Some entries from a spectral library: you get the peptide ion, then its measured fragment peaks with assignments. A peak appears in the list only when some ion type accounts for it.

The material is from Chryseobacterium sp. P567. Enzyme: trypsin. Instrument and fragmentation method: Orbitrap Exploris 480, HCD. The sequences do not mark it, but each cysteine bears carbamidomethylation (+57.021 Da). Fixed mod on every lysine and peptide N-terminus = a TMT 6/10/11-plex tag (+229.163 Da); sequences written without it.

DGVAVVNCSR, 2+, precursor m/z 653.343
112.0866	8	Imm-R-NH3
133.0430	12	Imm-C(cam)
158.0924	13	y1-NH3+
175.1187	38	y1+
230.1701	45	whole tag
245.1239	9	y2-NH3+
262.1509	11	y2+
275.0804	9	internal NC
345.1971	48	b1+
402.2183	26	b2+
405.1548	18	y3-NH3+
473.2923	25	a3+
501.2867	40	b3+
519.1993	16	y4-NH3+
536.2250	14	y4+
572.3238	77	b4+
635.2910	22	y5+
643.3974	9	a5+
644.3375	32	precursor-H2O++
644.8298	25	precursor-NH3++
671.3921	100	b5+
734.3624	19	y6+
770.4598	52	b6+
805.3979	44	y7+
884.5009	28	b7+
904.4634	15	y8+
961.4869	92	y9+
1016.5367	7	a8+
1044.5356	10	b8+
Certainty: 99%

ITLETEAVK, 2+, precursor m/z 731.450
230.1700	100	whole tag
315.2591	33	a1+
343.2541	45	b1+
376.2755	53	y1+
444.3018	27	b2+
475.3438	17	y2+
529.3900	5	a3+
546.3809	28	y3+
557.3856	15	b3+
675.4242	12	y4+
686.4282	27	b4+
722.4477	15	precursor-H2O++
776.4708	27	y5+
787.4757	12	b5+
887.5042	7	y6-H2O+
905.5126	22	y6+
916.5170	25	b6+
987.5547	28	b7+
1018.5987	16	y7+
1086.6318	16	b8+
1119.6444	45	y8+
Certainty: 99%

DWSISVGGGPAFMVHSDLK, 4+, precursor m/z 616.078
110.0712	22	Imm-H
120.0807	12	Imm-F
141.1022	9	internal PA-CO
159.1128	34	internal SV-CO
169.0972	14	internal PA
187.1078	10	internal SV
230.1703	17	whole tag
316.1661	12	internal PAF
345.1970	15	b1+
376.2760	26	y1+
414.7429	22	y5++
458.5871	8	y10+++
489.3601	40	y2+
529.7972	9	y7++
531.2766	20	b2+
590.3192	10	a3+
600.3004	27	b3-H2O+
603.3331	19	y8++
604.3872	20	y3+
618.3099	100	b3+
638.8502	12	y9++
687.3773	13	y10++
691.4193	63	y4+
703.3975	14	a4+
713.3823	10	b4-H2O+
715.8860	8	y11++
716.3880	9	y11++ isotope
731.3930	46	b4+
744.3989	12	y12++
772.9081	39	y13++
800.4133	62	b5-H2O+
818.4238	51	b5+
828.4770	81	y5+
927.5457	31	y6+
1058.5857	20	y7+
Certainty: 99%

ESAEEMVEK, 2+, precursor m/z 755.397
230.1700	100	whole tag
331.2178	23	a1+
359.2127	50	b1+
376.2755	62	y1+
418.2498	8	a2+
446.2444	28	b2+
489.2866	11	a3+
505.3181	42	y2+
517.2817	21	b3+
604.3865	29	y3+
618.3290	12	a4+
646.3238	37	b4+
735.4264	32	y4+
746.3914	35	precursor-H2O++
747.3719	12	a5+
775.3656	57	b5+
864.4683	27	y5+
878.4114	8	a6+
906.4055	56	b6+
977.4825	5	a7+
993.5114	21	y6+
1005.4744	41	b7+
1064.5472	19	y7+
1134.5165	37	b8+
1151.5784	46	y8+
Certainty: 99%

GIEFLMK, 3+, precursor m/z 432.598
120.0806	73	Imm-F
230.1706	24	whole tag
287.1914	7	b1+
372.2812	10	a2+
376.2757	88	y1+
400.2753	18	b2+
501.3232	16	a3+
507.3158	93	y2+
529.3181	100	b3+
620.3997	11	y3+
648.3915	26	precursor++
676.3862	59	b4+
761.4747	5	a5+
789.4683	8	b5+
Certainty: 98%